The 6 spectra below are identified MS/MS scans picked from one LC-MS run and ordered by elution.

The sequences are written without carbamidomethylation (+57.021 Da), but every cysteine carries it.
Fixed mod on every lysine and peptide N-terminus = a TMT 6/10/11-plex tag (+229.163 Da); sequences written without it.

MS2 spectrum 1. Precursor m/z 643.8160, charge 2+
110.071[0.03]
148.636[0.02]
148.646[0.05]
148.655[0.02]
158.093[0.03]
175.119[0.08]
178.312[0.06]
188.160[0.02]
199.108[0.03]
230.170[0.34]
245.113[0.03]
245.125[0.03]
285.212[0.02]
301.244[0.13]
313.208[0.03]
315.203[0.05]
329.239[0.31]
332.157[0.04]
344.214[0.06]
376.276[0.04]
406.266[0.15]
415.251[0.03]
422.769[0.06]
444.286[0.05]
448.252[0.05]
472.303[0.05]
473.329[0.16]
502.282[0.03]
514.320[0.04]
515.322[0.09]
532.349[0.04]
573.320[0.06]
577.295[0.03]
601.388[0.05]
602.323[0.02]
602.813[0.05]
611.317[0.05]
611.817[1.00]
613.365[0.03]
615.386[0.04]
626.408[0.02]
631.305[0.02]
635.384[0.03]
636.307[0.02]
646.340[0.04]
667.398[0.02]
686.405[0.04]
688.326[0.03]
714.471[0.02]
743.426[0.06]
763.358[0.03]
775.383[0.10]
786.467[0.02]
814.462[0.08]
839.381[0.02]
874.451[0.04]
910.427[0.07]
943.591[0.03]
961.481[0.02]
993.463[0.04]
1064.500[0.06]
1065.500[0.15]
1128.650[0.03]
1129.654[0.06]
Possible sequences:
1) M[Oxidation]FGEEVSSR: high
Identified fragments: 175.119 = y1, 448.252 = y4, 577.295 = y5, 763.358 = y7, 910.427 = y8, 839.381 = b5, 158.093 = y1-17, 245.125 = y2-17, 332.157 = y3-17, 688.326 = y6-18, 646.340 = b4-64, 775.383 = b5-64, 874.451 = b6-64, 961.481 = b7-64, 611.817 = p-64^2, 230.170 = cleaved tag
Apparently also in the isolation window: NASALGAPK (2+, m/z 643.89): 376.276 = y1, 415.251 = b2, 473.329 = y2, 502.282 = b3, 573.320 = b4, 601.388 = y4, 686.405 = b5, 714.471 = y5, 743.426 = b6, 814.462 = b7

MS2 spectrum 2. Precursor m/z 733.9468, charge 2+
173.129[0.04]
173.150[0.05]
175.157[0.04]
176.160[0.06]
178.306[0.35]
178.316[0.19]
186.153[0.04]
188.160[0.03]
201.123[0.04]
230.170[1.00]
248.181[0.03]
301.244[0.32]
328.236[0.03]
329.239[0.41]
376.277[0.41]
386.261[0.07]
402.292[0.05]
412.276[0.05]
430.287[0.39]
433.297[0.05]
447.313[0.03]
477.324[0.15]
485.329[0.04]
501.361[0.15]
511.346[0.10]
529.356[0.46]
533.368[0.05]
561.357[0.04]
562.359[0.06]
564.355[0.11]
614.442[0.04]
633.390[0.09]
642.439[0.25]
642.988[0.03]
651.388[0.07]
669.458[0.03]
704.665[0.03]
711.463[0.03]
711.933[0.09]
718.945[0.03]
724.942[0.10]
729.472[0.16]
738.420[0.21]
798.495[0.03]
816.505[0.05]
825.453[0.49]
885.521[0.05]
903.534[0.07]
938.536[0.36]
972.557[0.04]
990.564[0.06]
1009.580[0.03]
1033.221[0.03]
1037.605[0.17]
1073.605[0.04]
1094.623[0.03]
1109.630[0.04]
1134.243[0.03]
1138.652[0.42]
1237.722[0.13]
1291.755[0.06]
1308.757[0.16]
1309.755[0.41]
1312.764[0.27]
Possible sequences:
1) VTVISSSSTK: very high
Identified fragments: 376.277 = y1, 477.324 = y2, 564.355 = y3, 651.388 = y4, 738.420 = y5, 825.453 = y6, 938.536 = y7, 1037.605 = y8, 1138.652 = y9, 329.239 = b1, 430.287 = b2, 529.356 = b3, 642.439 = b4, 729.472 = b5, 816.505 = b6, 903.534 = b7, 990.564 = b8, 412.276 = b2-18, 511.346 = b3-18, 711.463 = b5-18, 798.495 = b6-18, 885.521 = b7-18, 972.557 = b8-18, 1073.605 = b9-18, 301.244 = a1, 402.292 = a2, 501.361 = a3, 614.442 = a4, 724.942 = p-18^2, 173.129 = int(TV-28), 201.123 = int(TV), 230.170 = cleaved tag

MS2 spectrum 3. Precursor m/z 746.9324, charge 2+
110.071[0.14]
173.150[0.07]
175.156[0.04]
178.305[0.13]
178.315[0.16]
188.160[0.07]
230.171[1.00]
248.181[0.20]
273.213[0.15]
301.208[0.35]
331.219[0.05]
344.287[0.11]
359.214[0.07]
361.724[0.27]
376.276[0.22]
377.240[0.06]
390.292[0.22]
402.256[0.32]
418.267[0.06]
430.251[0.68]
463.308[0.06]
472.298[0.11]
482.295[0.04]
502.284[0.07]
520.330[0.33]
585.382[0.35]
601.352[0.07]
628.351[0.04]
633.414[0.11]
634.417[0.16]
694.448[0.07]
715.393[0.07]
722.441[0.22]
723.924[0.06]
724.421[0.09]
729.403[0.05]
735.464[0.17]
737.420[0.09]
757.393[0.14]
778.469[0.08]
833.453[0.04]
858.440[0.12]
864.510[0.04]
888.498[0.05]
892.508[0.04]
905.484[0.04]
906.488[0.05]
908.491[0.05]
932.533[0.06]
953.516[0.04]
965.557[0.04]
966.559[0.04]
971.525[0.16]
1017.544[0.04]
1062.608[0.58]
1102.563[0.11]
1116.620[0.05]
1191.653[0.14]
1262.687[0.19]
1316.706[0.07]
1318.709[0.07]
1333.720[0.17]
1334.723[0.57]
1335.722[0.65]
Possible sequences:
1) SNAVNPFSAK: high
Identified fragments: 376.276 = y1, 778.469 = y5, 892.508 = y6, 1062.608 = y8, 502.284 = b3, 601.352 = b4, 715.393 = b5, 230.171 = cleaved tag

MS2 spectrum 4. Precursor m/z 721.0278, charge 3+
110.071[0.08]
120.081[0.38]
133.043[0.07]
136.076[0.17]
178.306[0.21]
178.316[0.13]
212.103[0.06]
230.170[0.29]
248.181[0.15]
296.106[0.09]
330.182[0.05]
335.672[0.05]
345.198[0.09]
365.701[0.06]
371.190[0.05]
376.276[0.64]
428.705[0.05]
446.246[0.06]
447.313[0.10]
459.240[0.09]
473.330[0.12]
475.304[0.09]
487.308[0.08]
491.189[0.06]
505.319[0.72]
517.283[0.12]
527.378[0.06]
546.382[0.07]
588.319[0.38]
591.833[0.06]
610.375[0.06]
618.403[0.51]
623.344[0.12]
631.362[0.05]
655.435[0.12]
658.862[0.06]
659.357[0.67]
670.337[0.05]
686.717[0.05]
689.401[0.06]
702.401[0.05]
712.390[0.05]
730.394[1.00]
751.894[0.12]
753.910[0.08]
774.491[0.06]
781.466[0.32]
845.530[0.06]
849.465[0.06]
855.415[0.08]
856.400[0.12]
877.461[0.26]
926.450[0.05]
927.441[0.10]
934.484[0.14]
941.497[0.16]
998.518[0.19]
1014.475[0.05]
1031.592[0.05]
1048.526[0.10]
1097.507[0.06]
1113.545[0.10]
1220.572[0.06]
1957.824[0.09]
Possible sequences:
1) SEAAAAFGNDGCYLEK: very high
Identified fragments: 376.276 = y1, 505.319 = y2, 618.403 = y3, 781.466 = y4, 941.497 = y5, 998.518 = y6, 1113.545 = y7, 446.246 = b2, 517.283 = b3, 588.319 = b4, 659.357 = b5, 730.394 = b6, 877.461 = b7, 934.484 = b8, 1048.526 = b9, 1220.572 = b11, 487.308 = y2-18, 712.390 = b6-18, 631.362 = a5, 702.401 = a6, 849.465 = a7, 120.081 = immonium F, 133.043 = immonium C(cam), 136.076 = immonium Y, 230.170 = cleaved tag

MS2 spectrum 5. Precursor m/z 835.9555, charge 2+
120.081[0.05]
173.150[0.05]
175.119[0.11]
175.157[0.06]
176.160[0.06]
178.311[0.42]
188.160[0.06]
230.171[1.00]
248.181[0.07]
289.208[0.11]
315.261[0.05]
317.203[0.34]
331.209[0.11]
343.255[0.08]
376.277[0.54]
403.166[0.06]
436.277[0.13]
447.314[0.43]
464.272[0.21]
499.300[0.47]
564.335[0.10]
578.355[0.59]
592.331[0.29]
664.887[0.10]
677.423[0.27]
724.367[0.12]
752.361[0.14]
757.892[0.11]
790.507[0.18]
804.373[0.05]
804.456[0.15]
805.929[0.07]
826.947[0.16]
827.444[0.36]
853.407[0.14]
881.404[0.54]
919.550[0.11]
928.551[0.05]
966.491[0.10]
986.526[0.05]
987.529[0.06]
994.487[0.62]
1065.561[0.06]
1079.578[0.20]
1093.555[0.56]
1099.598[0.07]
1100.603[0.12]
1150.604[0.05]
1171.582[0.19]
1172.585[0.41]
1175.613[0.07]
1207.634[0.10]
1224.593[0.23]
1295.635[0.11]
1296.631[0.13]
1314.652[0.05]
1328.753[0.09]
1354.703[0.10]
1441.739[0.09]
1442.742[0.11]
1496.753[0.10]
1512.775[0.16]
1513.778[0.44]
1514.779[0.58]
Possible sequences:
1) SFQCELVMAK: very high
Identified fragments: 376.277 = y1, 447.314 = y2, 578.355 = y3, 677.423 = y4, 790.507 = y5, 919.550 = y6, 1079.578 = y7, 1207.634 = y8, 1354.703 = y9, 317.203 = b1, 464.272 = b2, 592.331 = b3, 752.361 = b4, 881.404 = b5, 994.487 = b6, 1093.555 = b7, 1224.593 = b8, 1295.635 = b9, 289.208 = a1, 436.277 = a2, 564.335 = a3, 724.367 = a4, 853.407 = a5, 966.491 = a6, 1065.561 = a7, 826.947 = p-18^2, 827.444 = p-17^2, 403.166 = int(CEL), 120.081 = immonium F, 230.171 = cleaved tag, 1296.631 = b9+i

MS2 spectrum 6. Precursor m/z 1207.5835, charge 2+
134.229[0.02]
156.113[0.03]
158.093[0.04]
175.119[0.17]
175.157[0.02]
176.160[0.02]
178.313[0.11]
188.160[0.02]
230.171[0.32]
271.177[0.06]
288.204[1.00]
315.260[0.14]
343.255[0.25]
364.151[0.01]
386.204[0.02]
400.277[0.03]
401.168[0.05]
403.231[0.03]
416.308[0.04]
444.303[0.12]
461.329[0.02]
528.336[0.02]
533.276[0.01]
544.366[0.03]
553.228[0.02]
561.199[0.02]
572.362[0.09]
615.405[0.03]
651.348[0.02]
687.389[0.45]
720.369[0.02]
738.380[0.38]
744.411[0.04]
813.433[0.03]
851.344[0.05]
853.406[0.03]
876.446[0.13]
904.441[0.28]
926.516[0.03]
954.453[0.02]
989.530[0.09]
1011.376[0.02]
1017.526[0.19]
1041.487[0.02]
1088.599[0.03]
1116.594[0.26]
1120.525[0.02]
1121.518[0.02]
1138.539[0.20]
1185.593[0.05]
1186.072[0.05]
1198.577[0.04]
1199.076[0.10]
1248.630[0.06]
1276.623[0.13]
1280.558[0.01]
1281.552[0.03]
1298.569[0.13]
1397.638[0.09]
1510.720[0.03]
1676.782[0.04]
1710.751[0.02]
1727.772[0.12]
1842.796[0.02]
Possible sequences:
1) LTQDGCIVCPSTDSTFDLR: very high
Identified fragments: 175.119 = y1, 288.204 = y2, 403.231 = y3, 651.348 = y5, 738.380 = y6, 853.406 = y7, 954.453 = y8, 1041.487 = y9, 1138.539 = y10, 1298.569 = y11, 1397.638 = y12, 1510.720 = y13, 1727.772 = y15, 1842.796 = y16, 343.255 = b1, 444.303 = b2, 572.362 = b3, 687.389 = b4, 744.411 = b5, 904.441 = b6, 1017.526 = b7, 1116.594 = b8, 1276.623 = b9, 1676.782 = b13, 158.093 = y1-17, 271.177 = y2-17, 386.204 = y3-17, 533.276 = y4-17, 720.369 = y6-18, 1120.525 = y10-18, 1121.518 = y10-17, 1280.558 = y11-18, 1281.552 = y11-17, 1710.751 = y15-17, 315.260 = a1, 416.308 = a2, 544.366 = a3, 876.446 = a6, 989.530 = a7, 1088.599 = a8, 1248.630 = a9, 1198.577 = p-18^2, 1199.076 = p-17^2, 364.151 = int(TFD), 401.168 = int(PSTD), 230.171 = cleaved tag

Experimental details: Species of origin: Arabidopsis thaliana. Seedlings lysed in urea/SDS buffer, FASP digestion, TMT6 labelling, offline pre-fractionation on Ultimate 3000, nano-LC-MS/MS on Orbitrap Fusion Lumos with EASY-nLC; Proteome Discoverer 2.1 and Scaffold Q+. Conditions of this sample: strain: Col-4; material: seedlings; genotype: wild type; medium: half-strength Murashige and Skoog, 1% sucrose, agar; fraction: 5. The peptides result from digestion with trypsin. Mass spectrometer Orbitrap Fusion Lumos, fragmentation HCD.